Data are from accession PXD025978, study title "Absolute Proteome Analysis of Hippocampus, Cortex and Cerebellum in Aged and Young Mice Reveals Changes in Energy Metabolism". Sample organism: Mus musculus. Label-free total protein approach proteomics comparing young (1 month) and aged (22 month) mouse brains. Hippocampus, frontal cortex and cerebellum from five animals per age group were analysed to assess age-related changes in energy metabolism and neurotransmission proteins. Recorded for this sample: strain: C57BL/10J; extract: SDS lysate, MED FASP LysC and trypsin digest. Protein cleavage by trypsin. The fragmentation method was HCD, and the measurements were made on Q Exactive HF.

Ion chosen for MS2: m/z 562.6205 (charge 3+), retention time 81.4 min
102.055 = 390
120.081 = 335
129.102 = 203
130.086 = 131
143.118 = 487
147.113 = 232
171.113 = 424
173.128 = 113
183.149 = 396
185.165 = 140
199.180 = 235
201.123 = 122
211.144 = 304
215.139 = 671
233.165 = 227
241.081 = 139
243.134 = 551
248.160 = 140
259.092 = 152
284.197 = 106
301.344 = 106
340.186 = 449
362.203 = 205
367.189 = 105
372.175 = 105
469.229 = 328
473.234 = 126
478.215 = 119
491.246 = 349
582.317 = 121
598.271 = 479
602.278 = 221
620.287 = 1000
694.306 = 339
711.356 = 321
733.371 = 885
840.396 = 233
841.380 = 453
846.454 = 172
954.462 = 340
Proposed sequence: LEPLEEEIIEENTK - confident, 99%
Modifications: none
Mass error: -0.6 ppm
Bonds covered: 11 of 13
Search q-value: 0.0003
Source protein: N-terminal EF-hand calcium-binding protein 1 (Necab1, Q8BG18)
Organism: Mus musculus
Residues the ladder does not order: L1-E2, L4-E5
Annotated peaks:
102.055 = 390 immonium E
120.081 = 335 ?
129.102 = 203 y1-H2O
130.086 = 131 y1-NH3
143.118 = 487 ?
147.113 = 232 y1
171.113 = 424 ?
173.128 = 113 ?
183.149 = 396 internal PL-CO
185.165 = 140 ?
199.180 = 235 ?
201.123 = 122 ?
211.144 = 304 internal PL
215.139 = 671 a2
233.165 = 227 ?
241.081 = 139 internal EE-H2O
243.134 = 551 b2
248.160 = 140 y2
259.092 = 152 internal EE
284.197 = 106 ?
301.344 = 106 ?
340.186 = 449 b3
362.203 = 205 y3
367.189 = 105 y6++
372.175 = 105 internal LEE
469.229 = 328 internal EPLE
473.234 = 126 y4-H2O
478.215 = 119 ?
491.246 = 349 y4
582.317 = 121 b5
598.271 = 479 internal PLEEE
602.278 = 221 y5-H2O
620.287 = 1000 y5
694.306 = 339 ?
711.356 = 321 b6
733.371 = 885 y6
840.396 = 233 b7
841.380 = 453 ?
846.454 = 172 y7
954.462 = 340 ?